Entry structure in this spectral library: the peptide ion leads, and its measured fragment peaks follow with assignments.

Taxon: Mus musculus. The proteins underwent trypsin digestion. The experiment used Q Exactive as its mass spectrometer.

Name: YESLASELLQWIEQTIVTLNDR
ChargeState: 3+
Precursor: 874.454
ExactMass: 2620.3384
data:
  - {x: 201.124, rel_int: 6, annotation: "internal SL"}
  - {x: 212.103, rel_int: 5}
  - {x: 215.139, rel_int: 5, annotation: "internal TI"}
  - {x: 240.097, rel_int: 6, annotation: "internal EQ-H2O"}
  - {x: 242.150, rel_int: 6, annotation: "internal LQ"}
  - {x: 258.108, rel_int: 5, annotation: "internal EQ"}
  - {x: 265.118, rel_int: 16, annotation: "a2"}
  - {x: 272.179, rel_int: 7}
  - {x: 279.133, rel_int: 8}
  - {x: 293.113, rel_int: 20, annotation: "b2"}
  - {x: 300.170, rel_int: 5, annotation: "internal WI"}
  - {x: 323.136, rel_int: 5}
  - {x: 330.165, rel_int: 6, annotation: "internal ESL"}
  - {x: 341.145, rel_int: 9}
  - {x: 355.235, rel_int: 4, annotation: "internal LLQ"}
  - {x: 362.133, rel_int: 9, annotation: "b3-H2O"}
  - {x: 371.193, rel_int: 4, annotation: "internal IEQ"}
  - {x: 380.145, rel_int: 14, annotation: "b3"}
  - {x: 401.203, rel_int: 6, annotation: "internal ESLA"}
  - {x: 404.189, rel_int: 18, annotation: "y3"}
  - {x: 428.228, rel_int: 6, annotation: "internal LQW"}
  - {x: 475.220, rel_int: 6, annotation: "b4-H2O"}
  - {x: 517.273, rel_int: 18, annotation: "y4"}
  - {x: 521.288, rel_int: 4, annotation: "y9-H2O++"}
  - {x: 564.266, rel_int: 6, annotation: "b5"}
  - {x: 583.310, rel_int: 5}
  - {x: 618.321, rel_int: 54, annotation: "y5"}
  - {x: 717.389, rel_int: 100, annotation: "y6"}
  - {x: 757.389, rel_int: 4}
  - {x: 762.327, rel_int: 6, annotation: "b7-H2O"}
  - {x: 780.338, rel_int: 6, annotation: "b7"}
  - {x: 830.475, rel_int: 44, annotation: "y7"}
  - {x: 881.454, rel_int: 4}
  - {x: 893.427, rel_int: 13, annotation: "b8"}
  - {x: 931.520, rel_int: 40, annotation: "y8"}
  - {x: 988.504, rel_int: 6, annotation: "b9-H2O"}
  - {x: 1006.510, rel_int: 9, annotation: "b9"}
  - {x: 1042.560, rel_int: 6, annotation: "y9-NH3"}
  - {x: 1059.580, rel_int: 28, annotation: "y9"}
  - {x: 1116.560, rel_int: 6, annotation: "b10-H2O"}
  - {x: 1134.570, rel_int: 16, annotation: "b10"}
  - {x: 1170.610, rel_int: 10, annotation: "y10-H2O"}
  - {x: 1188.620, rel_int: 54, annotation: "y10"}
  - {x: 1190.630, rel_int: 7}
  - {x: 1284.680, rel_int: 4, annotation: "y11-NH3"}
  - {x: 1301.710, rel_int: 17, annotation: "y11"}
  - {x: 1320.650, rel_int: 10, annotation: "b11"}
  - {x: 1487.780, rel_int: 12, annotation: "y12"}
P(correct): 0.99

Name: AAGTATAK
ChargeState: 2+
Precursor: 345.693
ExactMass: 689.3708
data:
  - {x: 115.087, rel_int: 100, annotation: "a2"}
  - {x: 129.066, rel_int: 4, annotation: "internal AG"}
  - {x: 129.103, rel_int: 4, annotation: "y1-H2O"}
  - {x: 143.082, rel_int: 65, annotation: "b2"}
  - {x: 147.113, rel_int: 6, annotation: "y1"}
  - {x: 174.992, rel_int: 3}
  - {x: 218.150, rel_int: 7, annotation: "y2"}
  - {x: 233.738, rel_int: 3}
  - {x: 301.170, rel_int: 5, annotation: "y7-H2O++"}
  - {x: 319.198, rel_int: 7, annotation: "y3"}
  - {x: 323.420, rel_int: 3}
  - {x: 384.189, rel_int: 5}
  - {x: 390.236, rel_int: 12, annotation: "y4"}
  - {x: 530.293, rel_int: 6, annotation: "y6-H2O"}
  - {x: 548.305, rel_int: 62, annotation: "y6"}
  - {x: 619.340, rel_int: 23, annotation: "y7"}
  - {x: 663.673, rel_int: 3}
P(correct): 0.99

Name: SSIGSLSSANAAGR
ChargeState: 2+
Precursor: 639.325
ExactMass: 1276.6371
data:
  - {x: 114.128, rel_int: 21}
  - {x: 129.103, rel_int: 14}
  - {x: 157.133, rel_int: 21}
  - {x: 171.113, rel_int: 8, annotation: "internal IG"}
  - {x: 171.149, rel_int: 13}
  - {x: 173.128, rel_int: 12, annotation: "internal SI-CO"}
  - {x: 175.071, rel_int: 14, annotation: "b2"}
  - {x: 175.119, rel_int: 7, annotation: "y1"}
  - {x: 185.128, rel_int: 16}
  - {x: 185.165, rel_int: 6}
  - {x: 186.087, rel_int: 6, annotation: "internal AN"}
  - {x: 187.145, rel_int: 9}
  - {x: 199.144, rel_int: 10}
  - {x: 201.124, rel_int: 10, annotation: "internal SI"}
  - {x: 228.134, rel_int: 7}
  - {x: 232.140, rel_int: 8, annotation: "y2"}
  - {x: 240.135, rel_int: 9, annotation: "internal SIG-H2O"}
  - {x: 244.093, rel_int: 14}
  - {x: 258.145, rel_int: 12, annotation: "internal SIG"}
  - {x: 261.155, rel_int: 9}
  - {x: 270.144, rel_int: 22, annotation: "b3-H2O"}
  - {x: 279.134, rel_int: 11}
  - {x: 288.155, rel_int: 6, annotation: "b3"}
  - {x: 299.170, rel_int: 8}
  - {x: 303.176, rel_int: 6, annotation: "y3"}
  - {x: 327.167, rel_int: 6, annotation: "b4-H2O"}
  - {x: 345.176, rel_int: 10, annotation: "b4"}
  - {x: 396.188, rel_int: 9}
  - {x: 414.198, rel_int: 9, annotation: "b5-H2O"}
  - {x: 429.217, rel_int: 6}
  - {x: 488.257, rel_int: 11, annotation: "y5"}
  - {x: 532.273, rel_int: 6}
  - {x: 559.297, rel_int: 15, annotation: "y6"}
  - {x: 630.305, rel_int: 7}
  - {x: 646.327, rel_int: 34, annotation: "y7"}
  - {x: 713.357, rel_int: 7}
  - {x: 733.358, rel_int: 100, annotation: "y8"}
  - {x: 735.332, rel_int: 20}
  - {x: 846.441, rel_int: 38, annotation: "y9"}
  - {x: 849.420, rel_int: 16}
  - {x: 879.430, rel_int: 6}
  - {x: 933.473, rel_int: 29, annotation: "y10"}
  - {x: 950.466, rel_int: 8}
  - {x: 972.475, rel_int: 7}
  - {x: 978.452, rel_int: 8}
  - {x: 990.495, rel_int: 88, annotation: "y11"}
  - {x: 1079.510, rel_int: 14}
  - {x: 1092.510, rel_int: 12}
  - {x: 1163.540, rel_int: 9}
P(correct): 0.99

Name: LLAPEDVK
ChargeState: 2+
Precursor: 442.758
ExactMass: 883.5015
data:
  - {x: 100.113, rel_int: 19}
  - {x: 101.072, rel_int: 1}
  - {x: 102.055, rel_int: 3, annotation: "E immonium"}
  - {x: 104.053, rel_int: 1}
  - {x: 110.072, rel_int: 18}
  - {x: 120.081, rel_int: 27}
  - {x: 129.102, rel_int: 12, annotation: "y1-H2O"}
  - {x: 130.086, rel_int: 5, annotation: "y1-NH3"}
  - {x: 136.076, rel_int: 15}
  - {x: 136.086, rel_int: 1}
  - {x: 141.102, rel_int: 3, annotation: "internal AP-CO"}
  - {x: 147.113, rel_int: 11, annotation: "y1"}
  - {x: 157.134, rel_int: 4, annotation: "internal LA-CO"}
  - {x: 169.097, rel_int: 4, annotation: "internal AP"}
  - {x: 173.129, rel_int: 1}
  - {x: 175.119, rel_int: 2}
  - {x: 185.129, rel_int: 5, annotation: "internal LA"}
  - {x: 197.129, rel_int: 1}
  - {x: 199.180, rel_int: 100, annotation: "a2"}
  - {x: 209.104, rel_int: 3}
  - {x: 227.175, rel_int: 59, annotation: "b2"}
  - {x: 234.124, rel_int: 3}
  - {x: 246.181, rel_int: 20, annotation: "y2"}
  - {x: 248.160, rel_int: 1}
  - {x: 251.104, rel_int: 1}
  - {x: 294.154, rel_int: 11, annotation: "y5++"}
  - {x: 298.212, rel_int: 6, annotation: "b3"}
  - {x: 329.675, rel_int: 3, annotation: "y6++"}
  - {x: 342.129, rel_int: 21, annotation: "internal PED"}
  - {x: 361.208, rel_int: 8, annotation: "y3"}
  - {x: 392.799, rel_int: 2}
  - {x: 406.796, rel_int: 2}
  - {x: 413.162, rel_int: 14}
  - {x: 428.319, rel_int: 5}
  - {x: 484.239, rel_int: 8}
  - {x: 490.252, rel_int: 4, annotation: "y4"}
  - {x: 512.233, rel_int: 9}
  - {x: 540.221, rel_int: 1}
  - {x: 569.294, rel_int: 1, annotation: "y5-H2O"}
  - {x: 587.303, rel_int: 44, annotation: "y5"}
  - {x: 607.307, rel_int: 2}
  - {x: 640.327, rel_int: 4, annotation: "y6-H2O"}
  - {x: 658.340, rel_int: 71, annotation: "y6"}
  - {x: 722.337, rel_int: 3}
  - {x: 764.046, rel_int: 1}
  - {x: 771.425, rel_int: 15, annotation: "y7"}
P(correct): 0.99